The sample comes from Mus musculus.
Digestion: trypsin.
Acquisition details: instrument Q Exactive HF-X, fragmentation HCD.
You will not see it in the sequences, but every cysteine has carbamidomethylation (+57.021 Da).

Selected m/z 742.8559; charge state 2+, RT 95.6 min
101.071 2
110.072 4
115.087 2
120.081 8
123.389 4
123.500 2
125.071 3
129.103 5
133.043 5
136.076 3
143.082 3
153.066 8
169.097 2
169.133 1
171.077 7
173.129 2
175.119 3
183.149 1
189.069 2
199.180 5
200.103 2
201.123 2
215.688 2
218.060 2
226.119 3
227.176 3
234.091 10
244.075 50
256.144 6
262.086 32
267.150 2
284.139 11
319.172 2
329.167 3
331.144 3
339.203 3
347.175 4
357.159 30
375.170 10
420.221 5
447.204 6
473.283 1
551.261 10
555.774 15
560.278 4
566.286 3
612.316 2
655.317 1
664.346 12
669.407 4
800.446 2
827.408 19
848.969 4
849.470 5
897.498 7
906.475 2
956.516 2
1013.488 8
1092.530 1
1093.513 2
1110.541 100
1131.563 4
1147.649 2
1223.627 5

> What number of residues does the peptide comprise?
Residues: 12.

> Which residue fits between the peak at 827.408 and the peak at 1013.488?
Peak-to-peak difference 186.080; matches tryptophan (W), residue mass 186.079.

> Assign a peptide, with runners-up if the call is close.
CTIPWYIMTSGR
Estimated confidence: high, 99%

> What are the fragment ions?
133.043: a1+ | 136.076: Y immonium | 175.119: y1+ | 234.091: a2+ | 244.075: b2-H2O+ | 256.144: int PW-CO | 262.086: b2+ | 284.139: int PW | 319.172: y3+ | 347.175: a3+ | 357.159: b3-H2O+ | 375.170: b3+ | 420.221: y4+ | 447.204: int PWY | 551.261: y5+ | 555.774: y9++ | 612.316: y10++ | 664.346: y6+ | 827.408: y7+ | 1013.488: y8+ | 1092.530: y9-H2O+ | 1093.513: y9-NH3+ | 1110.541: y9+ | 1223.627: y10+

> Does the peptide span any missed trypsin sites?
It has none.

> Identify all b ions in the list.
b2 and b3.